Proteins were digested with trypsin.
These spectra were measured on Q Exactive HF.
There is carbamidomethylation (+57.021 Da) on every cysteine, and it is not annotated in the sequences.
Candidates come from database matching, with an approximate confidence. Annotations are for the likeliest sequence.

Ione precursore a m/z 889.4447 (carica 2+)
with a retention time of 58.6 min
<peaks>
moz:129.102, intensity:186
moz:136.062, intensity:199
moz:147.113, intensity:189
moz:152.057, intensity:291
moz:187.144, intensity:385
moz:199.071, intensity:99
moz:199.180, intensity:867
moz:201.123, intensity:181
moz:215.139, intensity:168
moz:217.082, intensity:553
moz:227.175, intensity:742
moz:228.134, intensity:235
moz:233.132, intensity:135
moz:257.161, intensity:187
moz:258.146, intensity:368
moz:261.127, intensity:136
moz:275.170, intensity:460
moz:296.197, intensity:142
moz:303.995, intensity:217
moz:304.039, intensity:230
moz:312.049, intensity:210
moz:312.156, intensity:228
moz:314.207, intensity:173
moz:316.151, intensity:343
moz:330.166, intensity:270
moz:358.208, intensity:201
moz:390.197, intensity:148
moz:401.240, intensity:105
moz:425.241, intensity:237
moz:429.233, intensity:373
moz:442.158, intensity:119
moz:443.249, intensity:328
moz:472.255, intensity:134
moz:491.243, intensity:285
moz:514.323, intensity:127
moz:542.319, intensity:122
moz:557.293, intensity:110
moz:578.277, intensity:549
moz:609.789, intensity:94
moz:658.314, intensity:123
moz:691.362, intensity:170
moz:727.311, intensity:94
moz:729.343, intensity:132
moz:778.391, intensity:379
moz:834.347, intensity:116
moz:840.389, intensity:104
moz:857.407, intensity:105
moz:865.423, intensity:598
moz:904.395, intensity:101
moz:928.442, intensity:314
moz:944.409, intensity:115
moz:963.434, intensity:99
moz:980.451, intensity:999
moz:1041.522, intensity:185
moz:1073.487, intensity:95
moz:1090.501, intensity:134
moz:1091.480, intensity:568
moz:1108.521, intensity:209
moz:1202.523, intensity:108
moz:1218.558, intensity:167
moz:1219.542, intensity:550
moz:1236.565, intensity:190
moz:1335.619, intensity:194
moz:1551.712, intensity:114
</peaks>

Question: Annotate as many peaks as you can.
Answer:
- 147.113: y(1)+ +K
- 275.170: y(2)+ +Q
- 390.197: y(3)+ +D
- 491.243: y(4)+ +T
- 578.277: y(5)+ +S
- 691.362: y(6)+ +L
- 778.391: y(7)+ +S
- 865.423: y(8)+ +S
- 980.451: y(9)+ +N[Deamidated]
- 1108.521: y(10)+ +Q
- 1236.565: y(11)+ +Q
- 1551.712: y(14)+ +SEV
- 227.175: b(2)+ +IL
- 314.207: b(3)+ +S
- 443.249: b(4)+ +E
- 542.319: b(5)+ +V
- 129.102: y(1)-H2O+
- 257.161: y(2)-H2O+
- 258.146: y(2)-NH3+
- 963.434: y(9)-NH3+
- 1090.501: y(10)-H2O+
- 1091.480: y(10)-NH3+
- 1218.558: y(11)-H2O+
- 1219.542: y(11)-NH3+
- 609.789: y(11)-H2O++
- 296.197: b(3)-H2O+
- 425.241: b(4)-H2O+
- 199.180: a(2)+
- 514.323: a(5)+
- 199.071: internal SE-H2O
- 201.123: internal LS
- 217.082: internal SE
- 228.134: internal VQ
- 312.156: internal LSE-H2O
- 316.151: internal SEV
- 330.166: internal LSE
- 429.233: internal LSEV

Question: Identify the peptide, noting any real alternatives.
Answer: ILSEVQQN[Deamidated]SSLSTDQK (very high, 99%)

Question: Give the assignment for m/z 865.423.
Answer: The signal at m/z 865.423 is annotated y(8)+: the last 8 residues (SSLSTDQK), charge 1+.